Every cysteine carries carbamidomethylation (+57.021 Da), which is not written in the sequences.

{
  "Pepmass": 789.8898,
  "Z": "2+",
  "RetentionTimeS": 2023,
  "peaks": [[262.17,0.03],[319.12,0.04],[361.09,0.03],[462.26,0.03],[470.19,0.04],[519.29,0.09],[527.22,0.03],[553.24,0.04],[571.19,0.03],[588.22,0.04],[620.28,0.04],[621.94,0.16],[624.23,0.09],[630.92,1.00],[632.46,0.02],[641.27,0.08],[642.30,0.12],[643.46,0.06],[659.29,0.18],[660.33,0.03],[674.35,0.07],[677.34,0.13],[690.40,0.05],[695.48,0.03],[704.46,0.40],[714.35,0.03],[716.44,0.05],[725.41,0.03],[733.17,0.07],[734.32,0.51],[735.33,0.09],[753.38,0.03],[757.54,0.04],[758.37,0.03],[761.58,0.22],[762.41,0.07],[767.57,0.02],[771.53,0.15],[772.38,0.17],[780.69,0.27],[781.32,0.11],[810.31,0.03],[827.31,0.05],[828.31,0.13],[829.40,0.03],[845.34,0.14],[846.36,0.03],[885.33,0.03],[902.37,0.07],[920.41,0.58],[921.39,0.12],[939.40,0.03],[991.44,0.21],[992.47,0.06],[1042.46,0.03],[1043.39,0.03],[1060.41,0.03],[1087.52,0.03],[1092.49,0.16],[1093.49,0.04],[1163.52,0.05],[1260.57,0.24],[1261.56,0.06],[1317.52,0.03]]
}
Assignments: y2 262.17 | y3 361.09 | y4 462.26 | y5 519.29 | y6 620.28 | y7 677.34 | y8 734.32 | y9 920.41 | y10 991.44 | y11 1092.49 | y12 1163.52 | y13 1260.57 | y13++ 630.92 | y14++ 704.46 | y15++ 761.58 | b3 319.12 | b6 588.22 | b7 659.29 | b8 845.34 | b11 1060.41 | b14 1317.52 | y13-H2O++ 621.94 | b5-NH3 470.19 | b6-NH3 571.19 | b7-H2O 641.27 | b7-NH3 642.30 | b8-H2O 827.31 | b8-NH3 828.31 | b9-NH3 885.33 | b11-H2O 1042.46 | p-H2O++ 780.69 | b7-NH3 M+1 643.46 | y8 M+1 735.33 | b8-NH3 M+1 829.40 | b8 M+1 846.36 | y9 M+1 921.39 | y10 M+1 992.47 | y11 M+1 1093.49 | y13 M+1 1261.56
Putative peptide: GNFPATAWGGTGTVSR
Match probability: 0.99
Molecular formula: C69H103N21O22
Mass error: +4.0 ppm
Share of listed intensity explained: 81%
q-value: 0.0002
Stretches of unproven order: S15-R16

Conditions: Sample conditions: run type: standard; material: synthetic tryptic peptide pool. The spectra come from Orbitrap Fusion ETD, and fragmentation was by CID. MS2 resolution: low (0.5 m/z tolerance). The sample consists of synthetic peptides.